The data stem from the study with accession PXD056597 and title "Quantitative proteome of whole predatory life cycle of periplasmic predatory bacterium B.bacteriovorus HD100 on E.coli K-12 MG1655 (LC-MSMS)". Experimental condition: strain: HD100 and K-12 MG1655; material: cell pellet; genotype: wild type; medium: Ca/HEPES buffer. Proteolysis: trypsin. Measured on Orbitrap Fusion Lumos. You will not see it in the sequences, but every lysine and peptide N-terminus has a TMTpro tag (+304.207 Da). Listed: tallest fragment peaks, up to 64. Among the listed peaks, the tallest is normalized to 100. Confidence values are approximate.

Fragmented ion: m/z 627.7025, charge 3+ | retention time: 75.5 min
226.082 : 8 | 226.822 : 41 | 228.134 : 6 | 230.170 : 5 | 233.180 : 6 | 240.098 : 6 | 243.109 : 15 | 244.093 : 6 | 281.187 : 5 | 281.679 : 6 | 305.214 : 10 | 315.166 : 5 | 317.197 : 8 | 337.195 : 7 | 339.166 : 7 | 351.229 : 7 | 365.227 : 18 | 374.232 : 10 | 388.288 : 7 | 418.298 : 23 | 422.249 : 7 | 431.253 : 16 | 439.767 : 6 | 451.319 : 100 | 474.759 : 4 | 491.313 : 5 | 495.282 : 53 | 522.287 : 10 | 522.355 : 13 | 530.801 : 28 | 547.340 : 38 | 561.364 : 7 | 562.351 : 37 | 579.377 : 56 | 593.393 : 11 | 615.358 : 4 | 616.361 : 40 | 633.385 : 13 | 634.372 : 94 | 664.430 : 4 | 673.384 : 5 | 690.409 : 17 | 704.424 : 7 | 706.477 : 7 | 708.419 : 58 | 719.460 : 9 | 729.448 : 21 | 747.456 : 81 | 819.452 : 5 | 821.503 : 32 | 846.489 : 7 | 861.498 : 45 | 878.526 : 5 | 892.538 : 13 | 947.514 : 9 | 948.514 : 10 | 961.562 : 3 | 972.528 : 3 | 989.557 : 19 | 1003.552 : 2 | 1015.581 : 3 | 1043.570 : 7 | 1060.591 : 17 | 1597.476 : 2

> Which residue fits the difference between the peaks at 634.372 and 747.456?
Measured gap 113.084 versus residue mass 113.084: a match to leucine or isoleucine (L/I).

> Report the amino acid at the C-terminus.
Lysine, written K.

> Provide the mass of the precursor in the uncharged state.
1880.086 Da, from (m/z − 1.00728) × 3.

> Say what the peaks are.
451.319 = y1+ +K | 579.377 = y2+ +Q | 708.419 = y3+ +E | 821.503 = y4+ +L | 892.538 = y5+ +A | 418.298 = b1+ +L | 547.340 = b2+ +E | 634.372 = b3+ +S | 747.456 = b4+ +L | 861.498 = b5+ +N | 989.557 = b6+ +Q | 1060.591 = b7+ +A | 561.364 = y2-H2O+ | 562.351 = y2-NH3+ | 281.679 = y2-NH3++ | 690.409 = y3-H2O+ | 615.358 = y8-H2O++ | 616.361 = b3-H2O+ | 729.448 = b4-H2O+ | 972.528 = b6-NH3+ | 1043.570 = b7-NH3+ | 719.460 = a4+ | 961.562 = a6+ | 228.134 = int. LN | 243.109 = int. NQ | 315.166 = int. SLN | 305.214 = cleaved tag

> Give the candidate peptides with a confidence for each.
LESLNQALEQK
Estimated probability: 99%
Next best: none close

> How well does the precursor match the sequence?
By calculation the m/z is 627.7028, which means an error of -0.4 ppm.

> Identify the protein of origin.
histidine kinase (Bd3750, Q6MH15), residues 237 to 247.